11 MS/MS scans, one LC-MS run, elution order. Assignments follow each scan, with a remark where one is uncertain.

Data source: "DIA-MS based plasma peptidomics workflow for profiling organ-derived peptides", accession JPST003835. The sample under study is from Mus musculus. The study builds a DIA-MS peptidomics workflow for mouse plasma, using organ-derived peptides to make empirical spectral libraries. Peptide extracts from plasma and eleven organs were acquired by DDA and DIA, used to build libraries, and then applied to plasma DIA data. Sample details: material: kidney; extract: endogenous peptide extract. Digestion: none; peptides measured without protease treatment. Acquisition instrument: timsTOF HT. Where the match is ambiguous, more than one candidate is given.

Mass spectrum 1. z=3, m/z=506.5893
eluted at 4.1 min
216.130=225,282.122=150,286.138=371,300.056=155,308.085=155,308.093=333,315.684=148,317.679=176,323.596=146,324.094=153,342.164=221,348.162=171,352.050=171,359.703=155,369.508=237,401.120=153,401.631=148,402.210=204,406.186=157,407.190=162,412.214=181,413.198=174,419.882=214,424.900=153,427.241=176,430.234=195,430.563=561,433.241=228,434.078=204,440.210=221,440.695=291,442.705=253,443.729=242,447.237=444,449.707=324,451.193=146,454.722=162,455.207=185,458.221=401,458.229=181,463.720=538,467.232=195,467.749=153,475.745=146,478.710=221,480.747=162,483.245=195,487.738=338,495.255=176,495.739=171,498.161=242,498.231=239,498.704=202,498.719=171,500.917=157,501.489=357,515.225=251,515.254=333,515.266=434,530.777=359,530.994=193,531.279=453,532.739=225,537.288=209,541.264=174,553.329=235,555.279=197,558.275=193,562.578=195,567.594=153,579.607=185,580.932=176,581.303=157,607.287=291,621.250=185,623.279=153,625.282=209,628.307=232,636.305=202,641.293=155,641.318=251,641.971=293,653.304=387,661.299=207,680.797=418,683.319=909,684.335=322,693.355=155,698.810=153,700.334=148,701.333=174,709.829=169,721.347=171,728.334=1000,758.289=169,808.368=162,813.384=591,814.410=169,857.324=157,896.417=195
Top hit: no confident match

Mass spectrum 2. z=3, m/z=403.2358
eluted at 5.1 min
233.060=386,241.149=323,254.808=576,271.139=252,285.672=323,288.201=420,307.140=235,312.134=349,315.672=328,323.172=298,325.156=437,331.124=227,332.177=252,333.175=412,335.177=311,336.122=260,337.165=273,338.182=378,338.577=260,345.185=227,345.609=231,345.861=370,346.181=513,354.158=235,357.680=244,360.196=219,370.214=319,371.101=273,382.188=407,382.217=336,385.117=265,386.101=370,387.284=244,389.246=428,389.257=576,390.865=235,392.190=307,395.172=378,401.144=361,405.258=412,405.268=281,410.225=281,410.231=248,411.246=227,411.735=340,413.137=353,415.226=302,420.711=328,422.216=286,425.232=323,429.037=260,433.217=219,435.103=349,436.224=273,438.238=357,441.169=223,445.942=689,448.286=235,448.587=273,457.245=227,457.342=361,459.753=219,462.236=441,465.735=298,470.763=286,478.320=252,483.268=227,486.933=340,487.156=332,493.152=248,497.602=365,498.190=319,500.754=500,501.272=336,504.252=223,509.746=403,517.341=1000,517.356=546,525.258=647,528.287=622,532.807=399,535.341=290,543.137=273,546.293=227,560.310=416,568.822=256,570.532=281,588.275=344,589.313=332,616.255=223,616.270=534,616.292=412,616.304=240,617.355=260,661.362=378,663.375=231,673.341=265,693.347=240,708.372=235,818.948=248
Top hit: AGRDKYKTLR
Reliability: favoured, 70%
Alternative assignments: anything else - outside chance, 30%
Fragment ions: 288.20 -> y2, 389.25 -> y3, 517.34 -> y4, 568.82 -> y9++, 528.29 -> b5, 346.18 -> b6++, 410.23 -> b7++, 663.38 -> y5-NH3, 560.31 -> y9-NH3++, 382.19 -> b4-H2O, 673.34 -> b6-H2O

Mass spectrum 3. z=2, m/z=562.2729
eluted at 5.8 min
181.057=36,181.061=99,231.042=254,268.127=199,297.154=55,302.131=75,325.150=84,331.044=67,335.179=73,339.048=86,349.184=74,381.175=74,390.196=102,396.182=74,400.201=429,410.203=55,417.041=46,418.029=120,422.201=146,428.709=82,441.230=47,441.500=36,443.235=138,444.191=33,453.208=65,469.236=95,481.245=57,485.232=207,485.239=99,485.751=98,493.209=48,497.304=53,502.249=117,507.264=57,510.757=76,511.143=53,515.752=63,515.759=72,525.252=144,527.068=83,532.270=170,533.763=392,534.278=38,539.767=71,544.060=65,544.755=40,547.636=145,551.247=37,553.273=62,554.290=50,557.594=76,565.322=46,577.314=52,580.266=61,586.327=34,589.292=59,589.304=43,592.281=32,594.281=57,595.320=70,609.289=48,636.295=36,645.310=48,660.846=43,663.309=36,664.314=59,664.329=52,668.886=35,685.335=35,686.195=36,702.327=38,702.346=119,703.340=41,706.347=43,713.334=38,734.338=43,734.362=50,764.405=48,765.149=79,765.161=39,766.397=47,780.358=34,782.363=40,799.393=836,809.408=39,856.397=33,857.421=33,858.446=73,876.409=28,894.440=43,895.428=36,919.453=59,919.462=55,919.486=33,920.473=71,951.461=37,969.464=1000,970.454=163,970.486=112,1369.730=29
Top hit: not identified

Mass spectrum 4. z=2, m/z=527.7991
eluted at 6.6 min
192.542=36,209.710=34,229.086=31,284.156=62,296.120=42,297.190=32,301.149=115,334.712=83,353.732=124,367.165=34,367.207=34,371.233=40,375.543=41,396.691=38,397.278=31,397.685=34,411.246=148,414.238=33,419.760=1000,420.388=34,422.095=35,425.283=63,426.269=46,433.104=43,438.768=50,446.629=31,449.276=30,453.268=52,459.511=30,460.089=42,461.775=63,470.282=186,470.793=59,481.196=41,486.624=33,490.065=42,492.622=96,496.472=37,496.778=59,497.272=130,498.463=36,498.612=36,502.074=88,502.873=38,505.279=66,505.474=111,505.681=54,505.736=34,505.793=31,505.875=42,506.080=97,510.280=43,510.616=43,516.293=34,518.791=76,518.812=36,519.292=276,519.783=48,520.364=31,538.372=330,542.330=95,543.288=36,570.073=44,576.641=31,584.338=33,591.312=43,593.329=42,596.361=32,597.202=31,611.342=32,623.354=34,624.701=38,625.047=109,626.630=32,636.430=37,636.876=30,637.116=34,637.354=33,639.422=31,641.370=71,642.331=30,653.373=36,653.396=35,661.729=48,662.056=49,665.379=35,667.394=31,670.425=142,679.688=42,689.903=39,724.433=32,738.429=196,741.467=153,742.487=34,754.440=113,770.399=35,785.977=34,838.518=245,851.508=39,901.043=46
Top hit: DTPAKKIPAN
Reliability: secure, 99%
Alternative assignments: none found
Modified residues: none | Formula: C46H79N13O15 | Mass error: +1.7 ppm | Residues whose order the peaks leave open: none
Fragment ions: 301.15 -> y3, 414.24 -> y4, 542.33 -> y5, 670.43 -> y6, 741.47 -> y7, 371.23 -> y7++, 838.52 -> y8, 419.76 -> y8++, 470.28 -> y9++, 641.37 -> b6, 754.44 -> b7, 851.51 -> b8, 461.78 -> b9++, 653.40 -> y6-NH3, 724.43 -> y7-NH3, 411.25 -> y8-NH3++, 296.12 -> b3-H2O, 367.17 -> b4-H2O, 623.35 -> b6-H2O, 518.79 -> parent-H2O++, 519.29 -> parent-NH3++, 538.37 -> int PAKKI

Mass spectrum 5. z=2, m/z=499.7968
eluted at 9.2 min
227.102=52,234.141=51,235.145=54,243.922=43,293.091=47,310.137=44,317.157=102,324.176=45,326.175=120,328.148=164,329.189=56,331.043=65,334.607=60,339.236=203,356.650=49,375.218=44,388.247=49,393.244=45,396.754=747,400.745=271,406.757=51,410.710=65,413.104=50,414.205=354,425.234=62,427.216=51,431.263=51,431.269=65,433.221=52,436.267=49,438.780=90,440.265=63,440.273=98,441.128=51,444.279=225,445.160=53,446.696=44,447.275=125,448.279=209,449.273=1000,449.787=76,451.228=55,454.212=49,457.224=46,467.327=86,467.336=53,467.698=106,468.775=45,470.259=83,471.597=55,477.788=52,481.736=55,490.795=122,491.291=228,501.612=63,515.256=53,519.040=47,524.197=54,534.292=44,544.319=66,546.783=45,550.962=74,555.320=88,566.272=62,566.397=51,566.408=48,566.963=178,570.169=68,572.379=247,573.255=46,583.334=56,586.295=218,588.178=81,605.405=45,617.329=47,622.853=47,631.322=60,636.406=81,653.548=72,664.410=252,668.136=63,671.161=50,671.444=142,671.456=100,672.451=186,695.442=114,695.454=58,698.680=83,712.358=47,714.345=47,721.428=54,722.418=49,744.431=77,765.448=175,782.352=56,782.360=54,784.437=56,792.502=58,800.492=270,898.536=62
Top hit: TPEVKPLKS
Reliability: secure, 98%
Alternative assignments: none found
Modified residues: none | Formula: C45H79N11O14 | Mass error: -1.7 ppm | Residues whose order the peaks leave open: P6-L7
Fragment ions: 234.14 -> y2, 444.28 -> y4, 572.38 -> y5, 671.44 -> y6, 800.49 -> y7, 400.75 -> y7++, 449.27 -> y8++, 328.15 -> b3, 427.22 -> b4, 555.32 -> b5, 765.45 -> b7, 447.28 -> b8++, 440.27 -> y8-H2O++, 310.14 -> b3-H2O, 490.80 -> parent-H2O++, 491.29 -> parent-NH3++, 339.24 -> int KPL, 467.34 -> int KPLK

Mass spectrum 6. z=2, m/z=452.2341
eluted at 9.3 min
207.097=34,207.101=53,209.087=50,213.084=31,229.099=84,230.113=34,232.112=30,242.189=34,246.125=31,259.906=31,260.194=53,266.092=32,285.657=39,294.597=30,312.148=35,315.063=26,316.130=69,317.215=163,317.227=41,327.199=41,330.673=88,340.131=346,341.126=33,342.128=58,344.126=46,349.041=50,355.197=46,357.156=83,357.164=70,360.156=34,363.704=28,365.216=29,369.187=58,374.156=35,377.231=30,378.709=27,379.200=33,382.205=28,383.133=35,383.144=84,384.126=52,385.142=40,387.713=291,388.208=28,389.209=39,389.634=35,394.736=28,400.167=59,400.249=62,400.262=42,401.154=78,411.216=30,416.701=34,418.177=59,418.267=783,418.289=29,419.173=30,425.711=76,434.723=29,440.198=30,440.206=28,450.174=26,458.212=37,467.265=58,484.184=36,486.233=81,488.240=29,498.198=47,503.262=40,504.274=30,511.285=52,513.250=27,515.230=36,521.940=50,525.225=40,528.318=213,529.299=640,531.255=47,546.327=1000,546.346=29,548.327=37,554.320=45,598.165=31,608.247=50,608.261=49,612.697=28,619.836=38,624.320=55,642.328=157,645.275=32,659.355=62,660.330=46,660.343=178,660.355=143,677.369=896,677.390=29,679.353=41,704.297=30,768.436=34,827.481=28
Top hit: EPMQTGIK
Reliability: probable, 90%
Alternative assignments: EPMQTGLK - outside chance, 5%
Modified residues: none | Formula: C38H66N10O13S | Mass error: +0.5 ppm | Residues whose order the peaks leave open: I7-K8
Fragment ions, assuming the first: 260.19 -> y2, 317.22 -> y3, 418.27 -> y4, 546.33 -> y5, 677.37 -> y6, 387.71 -> y7++, 400.26 -> y4-H2O, 528.32 -> y5-H2O, 529.30 -> y5-NH3, 659.36 -> y6-H2O, 660.34 -> y6-NH3, 330.67 -> y6-NH3++, 378.71 -> y7-H2O++, 379.20 -> y7-NH3++, 340.13 -> b3-H2O, 229.10 -> int PM, 230.11 -> int QT, 418.18 -> int MQTG, 515.23 -> int PMQTG

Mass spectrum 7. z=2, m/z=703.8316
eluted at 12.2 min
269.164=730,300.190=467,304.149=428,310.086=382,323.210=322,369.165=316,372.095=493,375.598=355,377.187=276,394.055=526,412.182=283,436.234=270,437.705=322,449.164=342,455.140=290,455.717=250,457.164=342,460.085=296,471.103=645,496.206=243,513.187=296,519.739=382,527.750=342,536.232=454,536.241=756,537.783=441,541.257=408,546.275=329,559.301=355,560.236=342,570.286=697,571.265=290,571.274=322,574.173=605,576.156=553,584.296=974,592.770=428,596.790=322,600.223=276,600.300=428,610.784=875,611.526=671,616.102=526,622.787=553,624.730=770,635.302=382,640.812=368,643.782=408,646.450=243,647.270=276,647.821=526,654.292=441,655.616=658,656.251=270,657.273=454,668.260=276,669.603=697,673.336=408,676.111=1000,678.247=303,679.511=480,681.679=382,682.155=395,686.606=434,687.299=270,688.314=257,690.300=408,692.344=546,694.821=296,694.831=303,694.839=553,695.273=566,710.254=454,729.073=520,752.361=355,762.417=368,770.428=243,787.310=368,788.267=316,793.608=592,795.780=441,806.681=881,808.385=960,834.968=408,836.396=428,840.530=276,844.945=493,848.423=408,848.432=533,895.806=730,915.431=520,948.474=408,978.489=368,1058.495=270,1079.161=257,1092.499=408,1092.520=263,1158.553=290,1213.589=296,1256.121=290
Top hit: VSQDEGVRPSTTM
Reliability: uncertain, 60%
Alternative assignments: anything else - uncertain, 40%
Fragment ions: 536.24 -> y5, 692.34 -> y6, 848.43 -> y8, 1092.50 -> y10, 610.78 -> y11++, 654.29 -> y12++, 412.18 -> b4-H2O, 694.83 -> parent-H2O++

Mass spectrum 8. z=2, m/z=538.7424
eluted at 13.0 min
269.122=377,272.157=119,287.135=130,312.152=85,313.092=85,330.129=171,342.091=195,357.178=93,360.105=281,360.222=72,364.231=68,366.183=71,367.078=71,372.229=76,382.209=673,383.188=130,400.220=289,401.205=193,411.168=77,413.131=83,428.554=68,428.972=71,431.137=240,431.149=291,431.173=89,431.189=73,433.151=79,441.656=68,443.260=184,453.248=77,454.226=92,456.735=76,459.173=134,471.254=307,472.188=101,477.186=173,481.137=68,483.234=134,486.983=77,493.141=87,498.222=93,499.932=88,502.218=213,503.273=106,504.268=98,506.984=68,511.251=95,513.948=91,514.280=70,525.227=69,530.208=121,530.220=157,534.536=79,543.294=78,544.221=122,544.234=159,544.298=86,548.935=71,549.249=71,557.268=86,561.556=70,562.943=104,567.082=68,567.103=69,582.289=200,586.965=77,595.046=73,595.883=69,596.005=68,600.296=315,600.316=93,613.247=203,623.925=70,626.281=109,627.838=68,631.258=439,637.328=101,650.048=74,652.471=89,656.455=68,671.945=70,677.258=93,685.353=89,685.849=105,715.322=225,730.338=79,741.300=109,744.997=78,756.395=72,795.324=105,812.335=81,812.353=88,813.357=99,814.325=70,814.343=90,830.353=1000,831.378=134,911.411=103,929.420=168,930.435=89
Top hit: AQSLAEDDVE
Reliability: probable, 95%
Alternative assignments: none found
Modified residues: none | Formula: C43H69N11O21 | Mass error: +3.1 ppm | Residues whose order the peaks leave open: A1-S3
Fragment ions: 477.19 -> y4, 677.26 -> y6, 287.14 -> b3, 400.22 -> b4, 471.25 -> b5, 600.30 -> b6, 715.32 -> b7, 830.35 -> b8, 929.42 -> b9, 459.17 -> y4-H2O, 269.12 -> b3-H2O, 382.21 -> b4-H2O, 383.19 -> b4-NH3, 453.25 -> b5-H2O, 454.23 -> b5-NH3, 582.29 -> b6-H2O, 812.34 -> b8-H2O, 911.41 -> b9-H2O, 443.26 -> a5, 530.22 -> parent-NH3++, 330.13 -> int DDV, 342.09 -> int EDD-H2O, 360.11 -> int EDD, 401.21 -> int SLAE, 431.14 -> int AEDD

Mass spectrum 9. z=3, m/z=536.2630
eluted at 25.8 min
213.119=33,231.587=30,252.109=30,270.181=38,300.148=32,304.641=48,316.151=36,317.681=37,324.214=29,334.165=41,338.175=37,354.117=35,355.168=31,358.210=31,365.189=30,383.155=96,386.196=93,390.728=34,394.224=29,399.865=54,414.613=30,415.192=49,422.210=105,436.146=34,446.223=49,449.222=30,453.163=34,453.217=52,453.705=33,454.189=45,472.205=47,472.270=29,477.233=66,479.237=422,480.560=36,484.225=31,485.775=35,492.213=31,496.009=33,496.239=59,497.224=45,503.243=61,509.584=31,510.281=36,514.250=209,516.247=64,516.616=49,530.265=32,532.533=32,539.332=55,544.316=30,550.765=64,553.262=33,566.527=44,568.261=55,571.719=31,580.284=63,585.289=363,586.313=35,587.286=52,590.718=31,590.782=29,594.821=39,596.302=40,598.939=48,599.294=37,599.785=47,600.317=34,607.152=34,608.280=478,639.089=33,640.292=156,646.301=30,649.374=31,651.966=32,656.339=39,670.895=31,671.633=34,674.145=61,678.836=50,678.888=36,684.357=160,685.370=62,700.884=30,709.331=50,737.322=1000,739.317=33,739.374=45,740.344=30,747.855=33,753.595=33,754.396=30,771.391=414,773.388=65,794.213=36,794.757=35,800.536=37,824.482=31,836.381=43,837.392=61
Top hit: unknown

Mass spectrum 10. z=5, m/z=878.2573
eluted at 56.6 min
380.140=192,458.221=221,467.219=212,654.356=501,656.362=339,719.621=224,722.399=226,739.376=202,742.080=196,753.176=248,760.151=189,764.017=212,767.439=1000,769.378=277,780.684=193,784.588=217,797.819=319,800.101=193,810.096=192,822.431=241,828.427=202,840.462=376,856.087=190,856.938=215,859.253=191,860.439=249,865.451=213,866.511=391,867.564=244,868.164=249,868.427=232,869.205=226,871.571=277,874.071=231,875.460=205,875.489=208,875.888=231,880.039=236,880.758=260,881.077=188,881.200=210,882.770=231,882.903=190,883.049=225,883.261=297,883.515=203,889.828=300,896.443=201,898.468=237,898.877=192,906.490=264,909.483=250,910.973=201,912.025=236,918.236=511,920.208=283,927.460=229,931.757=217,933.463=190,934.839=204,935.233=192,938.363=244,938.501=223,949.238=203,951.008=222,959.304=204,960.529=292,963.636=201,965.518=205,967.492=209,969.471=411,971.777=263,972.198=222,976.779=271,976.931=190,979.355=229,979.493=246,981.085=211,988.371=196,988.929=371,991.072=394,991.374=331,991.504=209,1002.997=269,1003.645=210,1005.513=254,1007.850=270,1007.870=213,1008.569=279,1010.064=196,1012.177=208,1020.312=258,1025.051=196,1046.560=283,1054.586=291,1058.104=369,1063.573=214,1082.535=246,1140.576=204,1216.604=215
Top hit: unidentified

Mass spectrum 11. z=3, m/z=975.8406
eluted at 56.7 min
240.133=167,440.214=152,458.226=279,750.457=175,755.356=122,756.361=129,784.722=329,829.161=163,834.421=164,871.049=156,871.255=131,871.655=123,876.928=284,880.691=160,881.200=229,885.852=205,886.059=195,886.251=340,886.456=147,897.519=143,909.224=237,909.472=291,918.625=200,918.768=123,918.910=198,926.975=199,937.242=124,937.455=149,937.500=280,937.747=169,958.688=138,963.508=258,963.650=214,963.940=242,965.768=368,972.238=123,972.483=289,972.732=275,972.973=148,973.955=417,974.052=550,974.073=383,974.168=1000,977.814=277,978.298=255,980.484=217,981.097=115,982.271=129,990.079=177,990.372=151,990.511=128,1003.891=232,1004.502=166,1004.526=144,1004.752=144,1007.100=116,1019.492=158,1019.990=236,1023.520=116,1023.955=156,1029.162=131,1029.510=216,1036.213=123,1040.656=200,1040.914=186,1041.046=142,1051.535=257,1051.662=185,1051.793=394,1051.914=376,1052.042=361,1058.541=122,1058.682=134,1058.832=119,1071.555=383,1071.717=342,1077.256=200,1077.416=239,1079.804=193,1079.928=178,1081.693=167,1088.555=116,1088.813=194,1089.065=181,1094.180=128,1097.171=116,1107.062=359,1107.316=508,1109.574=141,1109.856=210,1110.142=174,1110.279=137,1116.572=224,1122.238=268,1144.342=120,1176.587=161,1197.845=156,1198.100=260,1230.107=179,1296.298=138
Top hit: not identified